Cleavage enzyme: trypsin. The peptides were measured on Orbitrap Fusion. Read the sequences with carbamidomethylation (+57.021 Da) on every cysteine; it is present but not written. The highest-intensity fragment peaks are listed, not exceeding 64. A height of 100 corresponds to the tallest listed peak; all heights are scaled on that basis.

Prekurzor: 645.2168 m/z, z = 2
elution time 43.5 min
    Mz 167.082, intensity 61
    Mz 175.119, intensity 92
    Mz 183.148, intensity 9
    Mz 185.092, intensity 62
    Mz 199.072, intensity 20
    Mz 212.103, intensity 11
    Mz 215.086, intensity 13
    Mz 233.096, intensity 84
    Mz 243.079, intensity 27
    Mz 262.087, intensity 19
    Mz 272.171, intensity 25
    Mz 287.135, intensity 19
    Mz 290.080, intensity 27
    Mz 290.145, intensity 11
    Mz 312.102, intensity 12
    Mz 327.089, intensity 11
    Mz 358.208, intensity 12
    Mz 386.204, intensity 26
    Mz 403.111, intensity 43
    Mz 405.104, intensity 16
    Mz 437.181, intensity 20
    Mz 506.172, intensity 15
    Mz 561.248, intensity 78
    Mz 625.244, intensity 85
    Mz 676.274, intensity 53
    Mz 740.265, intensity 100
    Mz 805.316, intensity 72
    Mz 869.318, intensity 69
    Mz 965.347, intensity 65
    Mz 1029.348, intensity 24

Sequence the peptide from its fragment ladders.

The precursor ion (m/z 645.2168, charge 2+) has a neutral mass of 1288.419 Da.

y series, reading in from the C-terminus, initial value water plus a proton (19.018):
y1 175.119: +156.101 = R
y2 290.145: +115.026 = D
y3 437.181: +147.036 = M(+15.99)
y5 625.244: +188.063 = a gap consistent with G + M, or S + T
y6 740.265: +115.021 = D
y7 869.318: +129.053 = E
y8 1029.348: +160.030 = C(+57.02)
Beyond the last y ion, up to the whole peptide (MH+): 260.08 = a gap consistent with E + M

Sequence with mass gaps: <gap 260.08>CED<gap 188.063>M(+15.99)DR.

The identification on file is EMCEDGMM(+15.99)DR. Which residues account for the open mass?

EM accounts for the 260.08 gap (calc. 260.083).
GM accounts for the 188.063 gap (calc. 188.062).
The whole peptide comes to 1288.419 Da, against 1288.419 measured.

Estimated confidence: 90%
Not ruled out: EMCEDGM(+15.99)MDR [10%]
Fragment assignments (first sequence): 175.12: y1, 233.10: a2, 243.08: b2-H2O, 262.09: internal CE-CO, 290.08: internal CE, 290.15: y2, 403.11: b3-H2O, 437.18: y3, 506.17: y8-H2O^2, 561.25: y5-CH4SO, 625.24: y5, 676.27: y6-CH4SO, 740.27: y6, 805.32: y7-CH4SO, 869.32: y7, 965.35: y8-CH4SO, 1029.35: y8